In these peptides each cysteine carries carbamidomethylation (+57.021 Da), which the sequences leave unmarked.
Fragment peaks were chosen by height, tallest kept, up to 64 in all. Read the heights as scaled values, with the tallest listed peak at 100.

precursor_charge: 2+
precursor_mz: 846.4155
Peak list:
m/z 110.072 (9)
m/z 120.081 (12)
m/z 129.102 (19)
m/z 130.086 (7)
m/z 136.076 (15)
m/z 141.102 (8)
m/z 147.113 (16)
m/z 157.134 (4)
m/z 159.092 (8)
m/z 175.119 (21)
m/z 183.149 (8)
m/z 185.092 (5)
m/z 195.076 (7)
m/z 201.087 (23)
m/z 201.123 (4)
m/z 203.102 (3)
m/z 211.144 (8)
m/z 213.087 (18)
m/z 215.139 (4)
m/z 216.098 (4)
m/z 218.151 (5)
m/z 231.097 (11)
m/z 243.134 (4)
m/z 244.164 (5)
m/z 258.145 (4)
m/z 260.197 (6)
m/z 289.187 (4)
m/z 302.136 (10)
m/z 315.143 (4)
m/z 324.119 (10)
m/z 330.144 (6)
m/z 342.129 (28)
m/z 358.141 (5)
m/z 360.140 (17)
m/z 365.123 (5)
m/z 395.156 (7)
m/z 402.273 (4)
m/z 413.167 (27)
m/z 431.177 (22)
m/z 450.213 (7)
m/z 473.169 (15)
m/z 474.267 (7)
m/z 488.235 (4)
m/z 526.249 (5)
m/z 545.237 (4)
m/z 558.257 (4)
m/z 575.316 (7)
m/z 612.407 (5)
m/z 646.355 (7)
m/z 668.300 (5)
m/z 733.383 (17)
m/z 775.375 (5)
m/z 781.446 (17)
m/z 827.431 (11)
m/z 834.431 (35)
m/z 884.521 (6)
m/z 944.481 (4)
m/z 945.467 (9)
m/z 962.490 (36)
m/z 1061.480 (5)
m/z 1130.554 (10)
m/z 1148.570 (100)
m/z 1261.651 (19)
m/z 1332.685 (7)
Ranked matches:
1. ETEAIWQTSATGLER	confident, 99%
Modifications: none | Chemical formula: C72H114N20O27 | Order taken from the database: E1-T2, G12-E14
Explained peaks:
y10: 1148.570
y9: 962.490
y8: 834.431
b3-H2O: 342.129
b4-H2O: 413.167
internal EA: 201.087
b4: 431.177
y1: 175.119
y11: 1261.651
b2-H2O: 213.087
y7: 733.383
b3: 360.140
b2: 231.097
internal TEA: 302.136
y10-H2O: 1130.554
y9-NH3: 945.467
W immonium: 159.092
y12: 1332.685
y6: 646.355
y5: 575.316
y4: 474.267
b5-H2O: 526.249
y9-H2O: 944.481
internal WQ: 315.143
internal LE-CO: 215.139
internal LE: 243.134
a2: 203.102

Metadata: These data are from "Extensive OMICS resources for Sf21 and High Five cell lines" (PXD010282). Species listed for the study: Spodoptera frugiperda and Trichoplusia ni. The sample: strain: Sf21; material: cells; extract: tryptic peptides, high pH reversed-phase prefractionated; method: MaxQuant Andromeda peak list, HCD FTMS. Proteins were subjected to digestion with trypsin. Where isotope peaks gave a fragment's charge, it was converted to its singly charged m/z.